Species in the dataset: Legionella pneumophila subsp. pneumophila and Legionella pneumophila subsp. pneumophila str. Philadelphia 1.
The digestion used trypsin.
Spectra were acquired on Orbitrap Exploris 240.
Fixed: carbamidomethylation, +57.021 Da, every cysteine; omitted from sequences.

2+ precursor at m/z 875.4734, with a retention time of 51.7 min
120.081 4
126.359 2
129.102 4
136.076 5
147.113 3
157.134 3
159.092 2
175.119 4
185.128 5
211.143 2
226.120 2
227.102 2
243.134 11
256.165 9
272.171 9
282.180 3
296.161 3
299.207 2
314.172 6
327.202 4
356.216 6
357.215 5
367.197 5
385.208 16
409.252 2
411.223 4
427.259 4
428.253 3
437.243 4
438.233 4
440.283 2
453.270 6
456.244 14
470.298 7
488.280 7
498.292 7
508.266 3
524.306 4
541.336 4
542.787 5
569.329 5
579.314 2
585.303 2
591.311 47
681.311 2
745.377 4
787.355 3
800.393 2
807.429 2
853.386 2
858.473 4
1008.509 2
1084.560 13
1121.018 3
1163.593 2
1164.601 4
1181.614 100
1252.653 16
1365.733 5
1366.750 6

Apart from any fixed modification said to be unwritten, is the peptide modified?
No, none to report.

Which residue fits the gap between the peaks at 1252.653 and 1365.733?
With a residue mass of 113.084, leucine or isoleucine (L/I) matches the gap of 113.080.

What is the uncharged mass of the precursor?
With 1.00728 as the proton mass, (m/z − 1.00728) × 2 = 1748.932 Da.

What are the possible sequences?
{"AALELAPPELAADIAER": "99%"}

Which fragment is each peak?
- int(AL-CO), 157.134
- y1, 175.119
- int(AL), 185.128
- int(PE), 227.102
- int(LE), 243.134
- b3, 256.165
- int(LAP), 282.180
- int(ALE-H2O), 296.161
- int(ALE), 314.172
- int(LEL), 356.216
- a4, 357.215
- b4-H2O, 367.197
- b4, 385.208
- int(ELAP), 411.223
- a5, 470.298
- y4, 488.280
- b5, 498.292
- a6, 541.336
- y10(2+), 542.787
- b6, 569.329
- int(PPELAA), 579.314
- y5-H2O, 585.303
- y11(2+), 591.311
- y7, 745.377
- y8, 858.473
- y10, 1084.560
- y11-H2O, 1163.593
- y11, 1181.614
- y12, 1252.653
- y13, 1365.733

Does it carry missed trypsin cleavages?
No.

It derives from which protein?
Cell shape-determining protein MreB (mreB, Q5ZXC1, Legionella pneumophila), residues 273 to 289.

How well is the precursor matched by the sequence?
The error is +0.8 ppm relative to the theoretical m/z of 875.4727.

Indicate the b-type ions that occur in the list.
b3, b4, b5 and b6.